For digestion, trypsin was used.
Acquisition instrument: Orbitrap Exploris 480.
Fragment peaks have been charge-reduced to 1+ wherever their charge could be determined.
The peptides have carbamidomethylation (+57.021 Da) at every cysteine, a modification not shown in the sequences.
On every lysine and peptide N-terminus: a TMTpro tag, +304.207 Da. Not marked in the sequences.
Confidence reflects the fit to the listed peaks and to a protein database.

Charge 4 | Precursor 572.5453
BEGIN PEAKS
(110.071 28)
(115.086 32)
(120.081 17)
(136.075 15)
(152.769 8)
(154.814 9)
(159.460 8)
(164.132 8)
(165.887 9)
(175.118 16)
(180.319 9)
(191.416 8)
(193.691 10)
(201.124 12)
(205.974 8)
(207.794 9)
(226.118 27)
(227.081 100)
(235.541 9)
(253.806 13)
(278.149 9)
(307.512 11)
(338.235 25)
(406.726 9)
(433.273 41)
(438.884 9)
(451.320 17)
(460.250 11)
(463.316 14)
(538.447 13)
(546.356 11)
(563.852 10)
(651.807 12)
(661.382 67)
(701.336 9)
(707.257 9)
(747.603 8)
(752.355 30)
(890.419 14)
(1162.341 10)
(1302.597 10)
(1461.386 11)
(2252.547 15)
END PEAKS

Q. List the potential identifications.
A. QLDPQVVGQEHYEVADR (confidence 99%)

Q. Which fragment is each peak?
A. 661.382 b3; 433.273 b1; 752.355 y6; 110.071 imm H; 175.118 y1; 136.075 imm Y; 651.807 y11²⁺; 546.356 b2; 460.250 y4; 1302.597 y11; 701.336 y12²⁺